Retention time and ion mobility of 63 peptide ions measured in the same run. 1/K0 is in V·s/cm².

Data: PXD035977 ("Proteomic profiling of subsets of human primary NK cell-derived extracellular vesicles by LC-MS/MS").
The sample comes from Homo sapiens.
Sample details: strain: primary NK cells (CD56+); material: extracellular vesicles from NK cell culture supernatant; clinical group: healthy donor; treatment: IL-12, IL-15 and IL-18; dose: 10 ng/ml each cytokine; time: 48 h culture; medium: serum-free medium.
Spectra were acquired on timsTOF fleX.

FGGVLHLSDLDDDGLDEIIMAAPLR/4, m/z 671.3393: 57.4 min, 1/K0 0.936
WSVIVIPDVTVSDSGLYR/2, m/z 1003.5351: 52.7 min, 1/K0 1.193
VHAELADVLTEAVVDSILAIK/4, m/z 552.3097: 64.3 min, 1/K0 0.892
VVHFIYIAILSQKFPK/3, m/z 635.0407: 41.0 min, 1/K0 0.946
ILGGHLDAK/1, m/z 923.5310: 62.5 min, 1/K0 1.262
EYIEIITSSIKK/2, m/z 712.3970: 27.7 min, 1/K0 1.048
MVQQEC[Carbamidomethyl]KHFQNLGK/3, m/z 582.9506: 9.4 min, 1/K0 0.873
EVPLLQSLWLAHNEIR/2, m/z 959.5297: 47.2 min, 1/K0 1.262
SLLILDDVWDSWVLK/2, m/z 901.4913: 62.9 min, 1/K0 1.138
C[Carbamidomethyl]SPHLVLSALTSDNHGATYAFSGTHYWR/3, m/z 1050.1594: 32.6 min, 1/K0 1.144
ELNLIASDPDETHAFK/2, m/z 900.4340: 27.4 min, 1/K0 1.146
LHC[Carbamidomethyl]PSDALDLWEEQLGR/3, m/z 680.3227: 39.3 min, 1/K0 0.862
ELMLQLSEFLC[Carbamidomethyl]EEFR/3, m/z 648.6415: 60.2 min, 1/K0 0.906
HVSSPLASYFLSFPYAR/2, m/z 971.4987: 46.2 min, 1/K0 1.204
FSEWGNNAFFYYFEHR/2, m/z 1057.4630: 45.7 min, 1/K0 1.225
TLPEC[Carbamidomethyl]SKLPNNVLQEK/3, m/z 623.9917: 21.8 min, 1/K0 0.868
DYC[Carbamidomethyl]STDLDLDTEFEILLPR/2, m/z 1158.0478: 59.1 min, 1/K0 1.263
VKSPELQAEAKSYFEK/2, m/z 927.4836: 16.4 min, 1/K0 1.151
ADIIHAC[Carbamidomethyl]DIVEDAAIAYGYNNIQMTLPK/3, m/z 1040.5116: 53.9 min, 1/K0 1.236
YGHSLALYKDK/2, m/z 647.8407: 9.7 min, 1/K0 1.007
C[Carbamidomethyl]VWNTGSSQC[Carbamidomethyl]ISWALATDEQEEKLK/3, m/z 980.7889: 35.7 min, 1/K0 1.190
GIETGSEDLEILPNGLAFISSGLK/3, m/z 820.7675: 57.8 min, 1/K0 1.081
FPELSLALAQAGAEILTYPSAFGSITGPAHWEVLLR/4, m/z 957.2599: 65.2 min, 1/K0 1.209
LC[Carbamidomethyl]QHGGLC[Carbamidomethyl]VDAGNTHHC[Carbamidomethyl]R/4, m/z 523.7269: 8.1 min, 1/K0 0.863
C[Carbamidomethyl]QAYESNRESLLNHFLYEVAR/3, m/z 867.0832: 36.1 min, 1/K0 1.043
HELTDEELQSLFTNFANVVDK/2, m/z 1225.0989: 55.9 min, 1/K0 1.276
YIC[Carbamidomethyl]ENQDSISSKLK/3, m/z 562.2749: 12.7 min, 1/K0 0.873
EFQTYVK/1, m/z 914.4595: 22.1 min, 1/K0 1.226
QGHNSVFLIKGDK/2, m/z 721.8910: 10.9 min, 1/K0 1.025
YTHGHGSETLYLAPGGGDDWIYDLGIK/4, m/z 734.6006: 43.0 min, 1/K0 0.992
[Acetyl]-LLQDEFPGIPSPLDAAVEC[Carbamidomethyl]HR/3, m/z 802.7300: 54.1 min, 1/K0 1.063
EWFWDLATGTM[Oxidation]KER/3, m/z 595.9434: 37.7 min, 1/K0 0.893
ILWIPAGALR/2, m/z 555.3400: 40.1 min, 1/K0 0.870
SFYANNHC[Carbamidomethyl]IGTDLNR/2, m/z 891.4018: 17.3 min, 1/K0 1.107
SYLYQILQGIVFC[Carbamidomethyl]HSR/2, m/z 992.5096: 54.2 min, 1/K0 1.235
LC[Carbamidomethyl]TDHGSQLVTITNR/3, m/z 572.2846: 16.9 min, 1/K0 0.874
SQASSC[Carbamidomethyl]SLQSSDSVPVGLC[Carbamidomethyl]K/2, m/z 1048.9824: 22.3 min, 1/K0 1.188
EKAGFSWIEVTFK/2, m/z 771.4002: 37.1 min, 1/K0 1.055
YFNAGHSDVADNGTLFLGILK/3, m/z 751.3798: 43.5 min, 1/K0 1.011
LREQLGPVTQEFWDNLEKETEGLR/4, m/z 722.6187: 48.7 min, 1/K0 0.900
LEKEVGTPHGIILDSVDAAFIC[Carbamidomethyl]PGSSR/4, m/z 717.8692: 37.4 min, 1/K0 1.025
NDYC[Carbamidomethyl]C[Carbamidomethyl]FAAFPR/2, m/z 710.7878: 27.8 min, 1/K0 0.986
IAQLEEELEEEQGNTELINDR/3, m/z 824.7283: 35.2 min, 1/K0 1.016
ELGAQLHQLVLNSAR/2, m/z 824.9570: 28.1 min, 1/K0 1.128
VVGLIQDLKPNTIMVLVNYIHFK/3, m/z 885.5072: 57.0 min, 1/K0 1.146
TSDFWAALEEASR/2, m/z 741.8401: 42.3 min, 1/K0 1.004
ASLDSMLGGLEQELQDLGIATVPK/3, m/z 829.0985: 65.2 min, 1/K0 1.048
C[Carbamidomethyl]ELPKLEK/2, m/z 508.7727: 9.9 min, 1/K0 0.900
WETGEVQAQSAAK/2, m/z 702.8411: 12.5 min, 1/K0 0.985
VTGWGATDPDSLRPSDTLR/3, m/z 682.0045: 26.5 min, 1/K0 0.932
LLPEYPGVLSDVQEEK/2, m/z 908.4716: 35.5 min, 1/K0 1.157
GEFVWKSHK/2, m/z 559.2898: 48.0 min, 1/K0 0.870
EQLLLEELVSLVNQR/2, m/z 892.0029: 60.9 min, 1/K0 1.143
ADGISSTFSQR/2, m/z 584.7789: 14.0 min, 1/K0 0.880
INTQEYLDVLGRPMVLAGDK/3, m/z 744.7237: 42.1 min, 1/K0 0.889
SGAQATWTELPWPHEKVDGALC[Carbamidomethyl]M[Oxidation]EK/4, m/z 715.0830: 32.4 min, 1/K0 0.896
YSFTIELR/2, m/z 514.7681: 31.6 min, 1/K0 0.855
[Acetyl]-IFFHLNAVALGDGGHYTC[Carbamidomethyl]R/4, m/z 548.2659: 45.5 min, 1/K0 0.908
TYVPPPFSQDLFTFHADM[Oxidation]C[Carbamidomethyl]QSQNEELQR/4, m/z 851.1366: 43.0 min, 1/K0 1.019
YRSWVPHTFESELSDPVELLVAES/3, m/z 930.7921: 53.8 min, 1/K0 1.032
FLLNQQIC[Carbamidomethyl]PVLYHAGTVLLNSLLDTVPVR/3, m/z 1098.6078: 65.3 min, 1/K0 1.112
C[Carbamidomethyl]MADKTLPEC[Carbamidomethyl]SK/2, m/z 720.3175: 9.5 min, 1/K0 0.991
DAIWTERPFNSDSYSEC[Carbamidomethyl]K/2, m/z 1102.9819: 28.1 min, 1/K0 1.180